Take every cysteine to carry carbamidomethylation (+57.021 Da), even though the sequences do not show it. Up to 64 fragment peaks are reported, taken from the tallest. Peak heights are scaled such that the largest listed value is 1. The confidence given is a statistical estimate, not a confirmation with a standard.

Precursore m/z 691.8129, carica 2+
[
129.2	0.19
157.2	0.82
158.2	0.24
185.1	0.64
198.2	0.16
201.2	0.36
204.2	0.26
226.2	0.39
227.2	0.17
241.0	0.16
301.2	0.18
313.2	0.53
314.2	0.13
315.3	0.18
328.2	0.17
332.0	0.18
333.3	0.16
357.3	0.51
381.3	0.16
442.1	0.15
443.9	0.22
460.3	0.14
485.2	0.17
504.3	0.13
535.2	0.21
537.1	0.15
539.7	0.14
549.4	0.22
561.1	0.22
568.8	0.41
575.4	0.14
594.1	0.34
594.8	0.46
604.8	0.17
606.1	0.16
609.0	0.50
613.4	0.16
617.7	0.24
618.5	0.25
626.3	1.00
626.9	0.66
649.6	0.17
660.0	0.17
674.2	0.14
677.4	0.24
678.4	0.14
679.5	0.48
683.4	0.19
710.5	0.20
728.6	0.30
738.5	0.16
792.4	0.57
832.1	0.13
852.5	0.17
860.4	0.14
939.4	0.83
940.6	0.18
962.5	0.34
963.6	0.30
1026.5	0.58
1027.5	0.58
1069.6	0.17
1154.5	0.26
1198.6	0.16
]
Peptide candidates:
#1 MPQSFDQAM[Oxidation]GVR (secure)
PTMs: oxidation on M9
Chemical formula: C57H91N17O19S2
Calculated mass: 1381.6119 Da
Mass error: -0.4 ppm
Share of listed intensity explained: 34%
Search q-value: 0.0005
Explained peaks:
[
129.2	0.19 ?
157.2	0.82 y1-H2O
158.2	0.24 ?
185.1	0.64 ?
198.2	0.16 ?
201.2	0.36 a2
204.2	0.26 ?
226.2	0.39 ?
227.2	0.17 ?
241.0	0.16 ?
301.2	0.18 ?
313.2	0.53 y3-H2O
314.2	0.13 ?
315.3	0.18 ?
328.2	0.17 ?
332.0	0.18 ?
333.3	0.16 ?
357.3	0.51 b3
381.3	0.16 ?
442.1	0.15 ?
443.9	0.22 ?
460.3	0.14 y4-H2O
485.2	0.17 ?
504.3	0.13 ?
535.2	0.21 ?
537.1	0.15 ?
539.7	0.14 ?
549.4	0.22 y5
561.1	0.22 ?
568.8	0.41 ?
575.4	0.14 ?
594.1	0.34 ?
594.8	0.46 ?
604.8	0.17 ?
606.1	0.16 ?
609.0	0.50 ?
613.4	0.16 ?
617.7	0.24 ?
618.5	0.25 ?
626.3	1.00 y11^2+
626.9	0.66 ?
649.6	0.17 ?
660.0	0.17 ?
674.2	0.14 ?
677.4	0.24 y6
678.4	0.14 ?
679.5	0.48 ?
683.4	0.19 ?
710.5	0.20 ?
728.6	0.30 ?
738.5	0.16 ?
792.4	0.57 y7
832.1	0.13 ?
852.5	0.17 ?
860.4	0.14 ?
939.4	0.83 y8
940.6	0.18 y8 iso1
962.5	0.34 ?
963.6	0.30 ?
1026.5	0.58 y9
1027.5	0.58 ?
1069.6	0.17 ?
1154.5	0.26 y10
1198.6	0.16 ?
]

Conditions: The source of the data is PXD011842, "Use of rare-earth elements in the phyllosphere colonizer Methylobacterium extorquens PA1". Species of origin: Methylorubrum extorquens PA1. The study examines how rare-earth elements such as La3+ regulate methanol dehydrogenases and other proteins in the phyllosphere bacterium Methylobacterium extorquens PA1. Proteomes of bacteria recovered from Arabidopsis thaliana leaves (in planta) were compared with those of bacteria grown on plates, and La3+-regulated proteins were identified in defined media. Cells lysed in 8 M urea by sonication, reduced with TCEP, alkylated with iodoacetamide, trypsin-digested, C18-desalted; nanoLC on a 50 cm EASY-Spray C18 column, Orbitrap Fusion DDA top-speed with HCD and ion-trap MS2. Conditions of this sample: strain: PA1; material: bacterial cells. Enzyme: trypsin. Spectra from Orbitrap Fusion, fragmentation method HCD. Fragment tolerance: 0.5 m/z.